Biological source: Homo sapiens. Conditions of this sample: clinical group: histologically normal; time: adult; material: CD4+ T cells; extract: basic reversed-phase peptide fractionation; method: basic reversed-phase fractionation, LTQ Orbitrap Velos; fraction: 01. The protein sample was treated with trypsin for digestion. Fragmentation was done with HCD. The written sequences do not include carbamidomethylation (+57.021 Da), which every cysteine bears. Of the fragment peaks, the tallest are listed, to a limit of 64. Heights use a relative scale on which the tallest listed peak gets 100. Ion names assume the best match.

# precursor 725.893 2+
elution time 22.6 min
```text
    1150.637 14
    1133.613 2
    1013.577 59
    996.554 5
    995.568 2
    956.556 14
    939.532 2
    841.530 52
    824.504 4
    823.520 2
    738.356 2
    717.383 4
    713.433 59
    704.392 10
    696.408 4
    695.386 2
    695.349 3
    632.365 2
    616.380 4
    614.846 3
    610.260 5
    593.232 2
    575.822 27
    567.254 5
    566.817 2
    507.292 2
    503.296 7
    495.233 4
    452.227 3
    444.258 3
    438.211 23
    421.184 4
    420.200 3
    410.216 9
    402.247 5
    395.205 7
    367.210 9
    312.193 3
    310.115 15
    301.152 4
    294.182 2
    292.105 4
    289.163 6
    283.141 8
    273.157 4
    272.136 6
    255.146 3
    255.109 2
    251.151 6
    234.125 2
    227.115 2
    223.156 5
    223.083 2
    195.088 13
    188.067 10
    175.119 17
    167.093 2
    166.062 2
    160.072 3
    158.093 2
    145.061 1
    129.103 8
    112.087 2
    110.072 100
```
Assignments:
175.12: y1
289.16: y2
402.25: y3
503.30: y4
616.38: y5
713.43: y6
841.53: y7
956.56: y8
1013.58: y9
507.29: y9 2+
1150.64: y10
575.82: y10 2+
632.37: y11 2+
188.07: b2
301.15: b3
438.21: b4
495.23: b5
610.26: b6
738.36: b7
158.09: y1-NH3
272.14: y2-NH3
696.41: y6-NH3
823.52: y7-H2O
824.50: y7-NH3
939.53: y8-NH3
995.57: y9-H2O
996.55: y9-NH3
1133.61: y10-NH3
566.82: y10-H2O 2+
283.14: b3-H2O
420.20: b4-H2O
160.07: a2
273.16: a3
410.22: a4
717.38: p-NH3 2+
167.09: HG-CO internal
195.09: HG internal
223.16: LH-CO internal
251.15: LH internal
294.18: PLT-H2O internal
310.12: HGD internal
312.19: PLT internal
395.21: SLHG internal
110.07: imm. H
112.09: imm. R-NH3
Putative peptide: (carb)-GSLHGDKPLTINR
Estimated confidence: 99%
Formula: C61H103N21O20
Calculated monoisotopic mass: 1449.7688 Da
Matched intensity: 89%
Backbone bonds with an ion: 11 of 12
Protein: Pro-interleukin-16 (IL16, Q14005)
Residues: 1253-1265
Species: Homo sapiens
Neutral mass: 1449.771 Da